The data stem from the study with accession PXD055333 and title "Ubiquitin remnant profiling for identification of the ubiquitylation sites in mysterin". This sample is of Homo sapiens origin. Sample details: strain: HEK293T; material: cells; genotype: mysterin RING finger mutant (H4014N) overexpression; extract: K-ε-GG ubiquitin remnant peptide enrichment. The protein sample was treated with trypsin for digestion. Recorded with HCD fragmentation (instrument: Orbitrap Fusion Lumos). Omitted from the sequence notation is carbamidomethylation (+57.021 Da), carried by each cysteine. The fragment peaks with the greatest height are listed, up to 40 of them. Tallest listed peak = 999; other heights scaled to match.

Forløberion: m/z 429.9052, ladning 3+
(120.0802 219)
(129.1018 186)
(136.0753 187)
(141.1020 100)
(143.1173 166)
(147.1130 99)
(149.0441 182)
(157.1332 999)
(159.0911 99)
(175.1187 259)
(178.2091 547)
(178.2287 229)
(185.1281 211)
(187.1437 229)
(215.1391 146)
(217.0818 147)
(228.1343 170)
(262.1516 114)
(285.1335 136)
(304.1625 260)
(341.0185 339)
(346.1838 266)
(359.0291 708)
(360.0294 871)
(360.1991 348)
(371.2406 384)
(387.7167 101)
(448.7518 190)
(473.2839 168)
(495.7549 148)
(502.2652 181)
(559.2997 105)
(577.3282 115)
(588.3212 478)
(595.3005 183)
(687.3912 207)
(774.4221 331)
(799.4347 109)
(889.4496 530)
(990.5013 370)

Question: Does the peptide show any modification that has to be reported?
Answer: Yes, a diglycine remnant of ubiquitin on K8.

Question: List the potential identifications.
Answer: AIITDSVK(gg)NGR
Match probability: 99%

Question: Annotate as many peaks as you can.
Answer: 157.1332 [a2], 175.1187 [y1], 185.1281 [b2], 346.1838 [y3], 387.7167 [y6++], 495.7549 [y8++], 588.3212 [y4], 687.3912 [y5], 774.4221 [y6], 889.4496 [y7], 990.5013 [y8]

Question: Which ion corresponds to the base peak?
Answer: At m/z 157.1332 the ion is a2, which denotes the first 2 residues (AI), charge 1+, minus CO.

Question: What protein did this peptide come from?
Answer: Importin-9 (IPO9, Q96P70), residues 459 to 469.

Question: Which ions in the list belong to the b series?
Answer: b2.

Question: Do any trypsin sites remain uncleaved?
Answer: No missed cleavages.